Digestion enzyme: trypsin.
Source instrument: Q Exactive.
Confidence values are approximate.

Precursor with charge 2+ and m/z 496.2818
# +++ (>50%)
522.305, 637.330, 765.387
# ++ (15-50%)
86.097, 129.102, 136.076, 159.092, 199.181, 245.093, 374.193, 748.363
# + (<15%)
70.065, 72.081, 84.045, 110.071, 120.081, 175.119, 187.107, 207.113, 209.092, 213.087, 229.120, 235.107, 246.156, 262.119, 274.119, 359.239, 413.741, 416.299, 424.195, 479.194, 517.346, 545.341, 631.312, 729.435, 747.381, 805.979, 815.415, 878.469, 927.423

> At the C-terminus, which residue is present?
R, arginine.

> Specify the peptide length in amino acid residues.
The peptide has 8 residues.

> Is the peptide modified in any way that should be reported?
Modifications to report: none.

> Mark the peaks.
175.119 -> y1 +R | 246.156 -> y2 +A | 359.239 -> y3 +L | 522.305 -> y4 +Y | 637.330 -> y5 +D | 765.387 -> y6 +Q | 878.469 -> y7 +L | 747.381 -> y6-18 | 748.363 -> y6-17 | 374.193 -> y6-18(2+) | 199.181 -> a2 | 84.045 -> imm. Q-17 | 86.097 -> imm. L/I | 136.076 -> imm. Y

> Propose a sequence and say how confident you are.
1. LLQDYLAR: 99%

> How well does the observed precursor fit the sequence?
Computed m/z 496.2822, giving -0.8 ppm error.